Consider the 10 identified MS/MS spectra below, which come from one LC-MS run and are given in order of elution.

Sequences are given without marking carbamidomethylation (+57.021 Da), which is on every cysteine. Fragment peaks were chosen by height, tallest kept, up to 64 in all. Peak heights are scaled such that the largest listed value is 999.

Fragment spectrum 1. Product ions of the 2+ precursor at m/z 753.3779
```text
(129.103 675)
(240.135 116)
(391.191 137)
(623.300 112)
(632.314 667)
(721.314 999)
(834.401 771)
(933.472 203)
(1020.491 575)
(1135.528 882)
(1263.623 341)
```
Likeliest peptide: LEKDSVISQDESR, probability 99%
Calculated monoisotopic mass: 1504.7369 Da | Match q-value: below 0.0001 | Taxon: Brucella abortus
Annotation: 721.31 = y6 | 1135.53 = y10 | 834.40 = y7 | 632.31 = y11^2+ | 1020.49 = y9 | 1263.62 = y11 | 933.47 = y8 | 391.19 = y3

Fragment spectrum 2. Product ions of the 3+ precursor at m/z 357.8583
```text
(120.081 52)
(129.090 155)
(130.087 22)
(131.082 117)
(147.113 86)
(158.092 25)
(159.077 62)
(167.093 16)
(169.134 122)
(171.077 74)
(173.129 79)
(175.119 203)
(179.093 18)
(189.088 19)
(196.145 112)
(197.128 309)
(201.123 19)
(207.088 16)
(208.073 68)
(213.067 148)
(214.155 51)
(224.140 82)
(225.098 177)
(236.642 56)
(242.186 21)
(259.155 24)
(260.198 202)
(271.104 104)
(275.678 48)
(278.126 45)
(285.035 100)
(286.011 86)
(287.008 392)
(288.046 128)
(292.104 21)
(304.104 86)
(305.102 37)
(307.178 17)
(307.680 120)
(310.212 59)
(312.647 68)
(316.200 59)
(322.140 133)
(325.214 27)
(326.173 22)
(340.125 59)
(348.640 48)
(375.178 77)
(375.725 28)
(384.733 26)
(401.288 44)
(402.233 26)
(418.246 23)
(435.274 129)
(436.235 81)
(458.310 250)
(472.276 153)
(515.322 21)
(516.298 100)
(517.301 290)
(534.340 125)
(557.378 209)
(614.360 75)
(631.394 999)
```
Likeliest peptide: TDSHPVLFR, probability 99%
Calculated monoisotopic mass: 1070.5509 Da | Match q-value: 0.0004 | Taxon: Brucella abortus
Annotation: 631.39 = y5 | 175.12 = y1 | 435.27 = y3 | 534.34 = y4 | 614.36 = y5-17 | 340.13 = int. DSH | 310.21 = int. PVL | 316.20 = y5^2+ | 120.08 = imm. F | 384.73 = y6^2+ | 158.09 = y1-17 | 418.25 = y3-17 | 189.09 = a2

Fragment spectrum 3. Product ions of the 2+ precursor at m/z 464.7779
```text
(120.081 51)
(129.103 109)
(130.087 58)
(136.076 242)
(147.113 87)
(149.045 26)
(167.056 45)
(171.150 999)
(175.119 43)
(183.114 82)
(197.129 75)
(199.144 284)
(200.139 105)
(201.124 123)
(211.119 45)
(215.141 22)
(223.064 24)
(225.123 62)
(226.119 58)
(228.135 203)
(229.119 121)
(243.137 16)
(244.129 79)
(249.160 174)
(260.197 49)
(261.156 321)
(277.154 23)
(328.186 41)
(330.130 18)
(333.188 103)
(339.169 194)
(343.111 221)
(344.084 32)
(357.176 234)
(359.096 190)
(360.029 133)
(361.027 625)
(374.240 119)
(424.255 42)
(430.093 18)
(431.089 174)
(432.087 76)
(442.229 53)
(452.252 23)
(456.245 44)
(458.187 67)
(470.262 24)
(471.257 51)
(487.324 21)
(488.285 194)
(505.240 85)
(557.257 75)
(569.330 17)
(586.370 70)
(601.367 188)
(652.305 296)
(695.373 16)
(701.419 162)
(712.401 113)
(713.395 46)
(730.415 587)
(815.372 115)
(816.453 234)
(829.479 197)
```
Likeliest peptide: NLDVILGGK, probability 90%
Calculated monoisotopic mass: 927.5389 Da | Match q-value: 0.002 | Taxon: Brucella abortus
Annotation: 261.16 = y3 | 228.14 = b2 | 701.42 = y7 | 374.24 = y4 | 129.10 = y1-18 | 200.14 = a2 | 147.11 = y1 | 244.13 = y3-17 | 130.09 = y1-17 | 442.23 = b4 | 487.32 = y5

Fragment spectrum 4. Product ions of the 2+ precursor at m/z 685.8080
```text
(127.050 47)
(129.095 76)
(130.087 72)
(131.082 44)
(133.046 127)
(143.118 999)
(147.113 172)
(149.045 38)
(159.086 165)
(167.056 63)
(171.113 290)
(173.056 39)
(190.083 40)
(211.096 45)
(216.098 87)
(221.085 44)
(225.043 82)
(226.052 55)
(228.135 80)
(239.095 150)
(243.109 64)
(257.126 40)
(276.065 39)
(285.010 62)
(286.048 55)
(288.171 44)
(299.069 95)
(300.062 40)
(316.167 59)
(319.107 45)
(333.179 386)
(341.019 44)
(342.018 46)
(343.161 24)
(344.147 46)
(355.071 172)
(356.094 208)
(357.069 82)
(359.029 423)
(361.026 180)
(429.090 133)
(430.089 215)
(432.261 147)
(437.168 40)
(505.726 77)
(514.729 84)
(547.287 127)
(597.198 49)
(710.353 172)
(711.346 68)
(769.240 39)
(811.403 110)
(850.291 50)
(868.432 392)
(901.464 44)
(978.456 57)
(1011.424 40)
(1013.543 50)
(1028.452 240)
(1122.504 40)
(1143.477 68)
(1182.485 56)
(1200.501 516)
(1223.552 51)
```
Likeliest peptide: GIGDCGTYDVWK, probability 99%
Calculated monoisotopic mass: 1369.5973 Da | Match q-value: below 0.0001 | Taxon: Brucella abortus
Annotation: 143.12 = a2 | 1200.50 = y10 | 171.11 = b2 | 1028.45 = y8 | 147.11 = y1 | 710.35 = y5 | 432.26 = y3 | 547.29 = y4 | 811.40 = y6 | 514.73 = y8^2+ | 228.14 = b3 | 505.73 = y8-18^2+ | 130.09 = y1-17 | 1143.48 = y9 | 316.17 = y2-17 | 1182.49 = y10-18 | 319.11 = int. CGT | 1011.42 = y8-17 | 437.17 = int. GTYD | 276.07 = int. DC | 173.06 = int. GD | 343.16 = b4

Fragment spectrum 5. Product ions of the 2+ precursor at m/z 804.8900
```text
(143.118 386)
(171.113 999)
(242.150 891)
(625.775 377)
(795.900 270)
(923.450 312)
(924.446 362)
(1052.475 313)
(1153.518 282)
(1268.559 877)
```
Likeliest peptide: GIAVDTEGFNVAMER, probability 90%
Calculated monoisotopic mass: 1607.7614 Da | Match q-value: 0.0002 | Taxon: Brucella abortus
Annotation: 171.11 = b2 | 242.15 = b3 | 1268.56 = y11 | 143.12 = a2 | 625.78 = y11-18^2+ | 924.45 = y8 M+1 | 1052.48 = y9 | 923.45 = y8 | 1153.52 = y10

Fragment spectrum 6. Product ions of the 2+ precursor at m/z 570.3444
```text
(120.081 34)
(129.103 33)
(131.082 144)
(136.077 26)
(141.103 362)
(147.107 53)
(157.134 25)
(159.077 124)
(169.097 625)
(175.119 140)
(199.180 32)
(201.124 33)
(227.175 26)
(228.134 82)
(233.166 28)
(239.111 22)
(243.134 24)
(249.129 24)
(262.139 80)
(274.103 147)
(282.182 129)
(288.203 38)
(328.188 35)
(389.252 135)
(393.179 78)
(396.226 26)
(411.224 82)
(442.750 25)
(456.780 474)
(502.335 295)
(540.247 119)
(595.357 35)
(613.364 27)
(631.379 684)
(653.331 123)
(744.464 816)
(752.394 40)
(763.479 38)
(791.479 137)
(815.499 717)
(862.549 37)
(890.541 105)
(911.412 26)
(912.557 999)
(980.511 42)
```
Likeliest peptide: GGLPAIEITLR, probability 99%
Calculated monoisotopic mass: 1138.6710 Da | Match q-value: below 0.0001 | Taxon: Brucella abortus
Annotation: 912.56 = y8 | 744.46 = y6 | 815.50 = y7 | 631.38 = y5 | 169.10 = int. PA | 456.78 = y8^2+ | 141.10 = int. PA-28 | 502.34 = y4 | 175.12 = y1 | 389.25 = y3 | 282.18 = int. LPA | 228.13 = b3 | 411.22 = int. PAIE | 288.20 = y2 | 613.36 = y5-18 | 396.23 = b5 | 243.13 = int. IE

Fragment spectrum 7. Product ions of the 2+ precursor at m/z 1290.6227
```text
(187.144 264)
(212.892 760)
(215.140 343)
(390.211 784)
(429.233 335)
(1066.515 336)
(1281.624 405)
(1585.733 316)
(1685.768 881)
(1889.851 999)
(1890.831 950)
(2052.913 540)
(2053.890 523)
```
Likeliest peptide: TLVDVYGFTDSTGSASYNQALSQR, probability 90%
Calculated monoisotopic mass: 2579.2140 Da | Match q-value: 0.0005 | Taxon: Brucella abortus
Annotation: 1889.85 = y18 | 1685.77 = y16 | 390.21 = y3 | 2052.91 = y19 | 1281.62 = y12 | 215.14 = b2 | 1066.52 = y9 | 429.23 = b4 | 187.14 = a2

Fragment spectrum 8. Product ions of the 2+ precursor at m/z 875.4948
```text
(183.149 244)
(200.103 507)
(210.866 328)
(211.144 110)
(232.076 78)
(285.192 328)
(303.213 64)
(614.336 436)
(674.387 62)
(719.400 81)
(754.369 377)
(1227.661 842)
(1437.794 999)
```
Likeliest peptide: AAGLPLPEDLVELEKR, probability 90%
Calculated monoisotopic mass: 1748.9672 Da | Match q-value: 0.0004 | Taxon: Brucella abortus
Annotation: 1437.79 = y12 | 1227.66 = y10 | 200.10 = b3 | 614.34 = y10^2+ | 183.15 = int. LP-28 | 211.14 = int. LP | 719.40 = y12^2+ | 303.21 = y2 | 674.39 = y5

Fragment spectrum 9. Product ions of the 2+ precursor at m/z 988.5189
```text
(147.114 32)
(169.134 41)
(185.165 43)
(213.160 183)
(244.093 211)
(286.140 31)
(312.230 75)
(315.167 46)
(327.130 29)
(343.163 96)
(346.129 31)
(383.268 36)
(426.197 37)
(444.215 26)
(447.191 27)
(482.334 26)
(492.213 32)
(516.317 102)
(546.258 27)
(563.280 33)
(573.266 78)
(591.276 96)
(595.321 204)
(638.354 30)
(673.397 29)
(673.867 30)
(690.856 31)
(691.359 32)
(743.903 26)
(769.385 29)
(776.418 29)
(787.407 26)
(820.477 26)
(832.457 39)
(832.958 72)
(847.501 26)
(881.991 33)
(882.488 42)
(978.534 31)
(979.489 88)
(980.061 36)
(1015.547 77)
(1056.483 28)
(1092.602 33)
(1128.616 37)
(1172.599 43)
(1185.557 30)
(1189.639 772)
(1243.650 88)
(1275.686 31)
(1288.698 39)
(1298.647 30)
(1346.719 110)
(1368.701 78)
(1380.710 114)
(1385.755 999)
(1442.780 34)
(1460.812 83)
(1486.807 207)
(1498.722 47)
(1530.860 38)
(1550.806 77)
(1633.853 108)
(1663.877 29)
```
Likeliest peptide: GGEVFTPVPNGTFLNGITR, probability 99%
Calculated monoisotopic mass: 1975.0163 Da | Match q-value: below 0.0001 | Taxon: Brucella abortus
Annotation: 1385.76 = y13 | 1189.64 = y11 | 244.09 = b3 | 1486.81 = y14 | 595.32 = y11^2+ | 1633.85 = y15 | 343.16 = b4 | 591.28 = b6 | 573.27 = b6-18 | 1368.70 = y13-17 | 315.17 = a4 | 1172.60 = y11-17 | 1288.70 = y12 | 563.28 = a6 | 978.53 = y9 | 286.14 = int. GEV | 673.40 = y6 | 769.39 = b8-18 | 787.41 = b8 | 743.90 = y14^2+ | 820.48 = y7
Probably co-isolated: LVVIGLHDIDEAAIAQAVK [z=2] - 147.11 = y1 | 213.16 = b2 | 312.23 = b3 | 482.33 = b5 | 516.32 = y5 | 847.50 = b8 | 1015.55 = y10 | 1243.65 = y12 | 1380.71 = y13 | 1530.86 = b15

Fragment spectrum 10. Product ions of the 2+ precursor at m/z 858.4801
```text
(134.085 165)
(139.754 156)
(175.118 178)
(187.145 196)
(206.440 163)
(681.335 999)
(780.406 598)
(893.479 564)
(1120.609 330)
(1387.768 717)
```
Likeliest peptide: TLNPGLNLIVPFFDR, probability 90%
Calculated monoisotopic mass: 1714.9406 Da | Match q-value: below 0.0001 | Taxon: Brucella abortus
Annotation: 681.34 = y5 | 1387.77 = y12 | 780.41 = y6 | 893.48 = y7 | 1120.61 = y9 | 187.15 = a2 | 175.12 = y1

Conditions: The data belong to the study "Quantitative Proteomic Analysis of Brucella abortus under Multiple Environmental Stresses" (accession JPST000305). Sample origin: Brucella abortus. Recorded for this sample: strain: 104-M; material: cells. Protease for the digest: trypsin. The measurements were made on Q Exactive.